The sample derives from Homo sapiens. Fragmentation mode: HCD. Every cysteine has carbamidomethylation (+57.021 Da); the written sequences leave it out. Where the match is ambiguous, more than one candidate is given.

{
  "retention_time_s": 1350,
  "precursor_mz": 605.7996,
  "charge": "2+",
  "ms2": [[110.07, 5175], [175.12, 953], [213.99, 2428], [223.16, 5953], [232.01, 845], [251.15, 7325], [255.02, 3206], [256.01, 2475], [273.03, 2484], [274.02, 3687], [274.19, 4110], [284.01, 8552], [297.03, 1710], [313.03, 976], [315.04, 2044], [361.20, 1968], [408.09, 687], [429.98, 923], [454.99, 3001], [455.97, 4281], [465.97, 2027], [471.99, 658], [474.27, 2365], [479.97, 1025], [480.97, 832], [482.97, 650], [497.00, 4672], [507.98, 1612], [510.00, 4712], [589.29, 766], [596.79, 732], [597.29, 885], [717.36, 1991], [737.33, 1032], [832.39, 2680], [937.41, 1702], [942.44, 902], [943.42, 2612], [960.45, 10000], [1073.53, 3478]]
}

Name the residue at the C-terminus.
R = arginine.

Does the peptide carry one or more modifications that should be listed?
No.

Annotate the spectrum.
110.07 (immonium H), 175.12 (y1), 223.16 (a2), 251.15 (b2), 274.19 (y2), 361.20 (b3-H2O), 474.27 (y4), 589.29 (y5), 596.79 (prec-H2O++), 597.29 (prec-NH3++), 717.36 (y6), 737.33 (b6), 832.39 (y7), 937.41 (b8), 942.44 (y8-H2O), 943.42 (y8-NH3), 960.45 (y8), 1073.53 (y9)

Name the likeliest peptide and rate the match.
HLQDQDAEVR
Confidence: high
Competing matches: -

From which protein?
Aminopeptidase O (AOPEP, Q8N6M6), residues 737 to 746.

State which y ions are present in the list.
y1, y2, y4, y5, y6, y7, y8 and y9.

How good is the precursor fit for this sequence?
The calculated m/z is 605.7942, so the error is +8.9 ppm.